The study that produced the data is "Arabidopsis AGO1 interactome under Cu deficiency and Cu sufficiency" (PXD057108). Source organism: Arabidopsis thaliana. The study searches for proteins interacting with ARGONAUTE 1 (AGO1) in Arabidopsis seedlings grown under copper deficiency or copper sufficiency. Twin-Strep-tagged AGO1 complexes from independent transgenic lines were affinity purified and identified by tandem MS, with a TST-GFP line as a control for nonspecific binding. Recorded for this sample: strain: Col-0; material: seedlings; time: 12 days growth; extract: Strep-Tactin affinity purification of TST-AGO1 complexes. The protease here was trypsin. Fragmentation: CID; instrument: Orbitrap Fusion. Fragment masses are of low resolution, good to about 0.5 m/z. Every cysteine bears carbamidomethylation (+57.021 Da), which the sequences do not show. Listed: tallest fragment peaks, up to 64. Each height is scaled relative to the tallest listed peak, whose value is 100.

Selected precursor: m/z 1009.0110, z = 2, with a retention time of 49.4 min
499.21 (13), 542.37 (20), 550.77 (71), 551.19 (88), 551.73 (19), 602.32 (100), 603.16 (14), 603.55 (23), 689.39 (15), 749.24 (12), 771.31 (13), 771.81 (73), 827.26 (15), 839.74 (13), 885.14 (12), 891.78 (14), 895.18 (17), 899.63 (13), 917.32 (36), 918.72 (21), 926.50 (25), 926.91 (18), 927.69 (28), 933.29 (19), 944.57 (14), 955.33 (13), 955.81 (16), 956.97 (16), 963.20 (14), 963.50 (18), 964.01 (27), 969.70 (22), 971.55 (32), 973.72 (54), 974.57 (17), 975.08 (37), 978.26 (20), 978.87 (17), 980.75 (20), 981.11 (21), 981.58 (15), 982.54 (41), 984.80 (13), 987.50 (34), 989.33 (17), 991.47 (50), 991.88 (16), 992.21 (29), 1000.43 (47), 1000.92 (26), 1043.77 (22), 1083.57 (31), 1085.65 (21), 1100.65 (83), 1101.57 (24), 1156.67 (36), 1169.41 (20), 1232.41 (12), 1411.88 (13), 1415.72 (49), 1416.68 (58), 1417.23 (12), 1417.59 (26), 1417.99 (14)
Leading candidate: VCSELNVDGLRGDIVTNR 60%
Neutral mass: 2016.007 Da
Fragment ions:
602.32  y5
551.19  y10++
1100.65  y10
771.81  y14++
1415.72  b13
1000.43  precursor-H2O++
917.32  b8
1101.57  y10 13C
1043.77  y9
603.16  y5 13C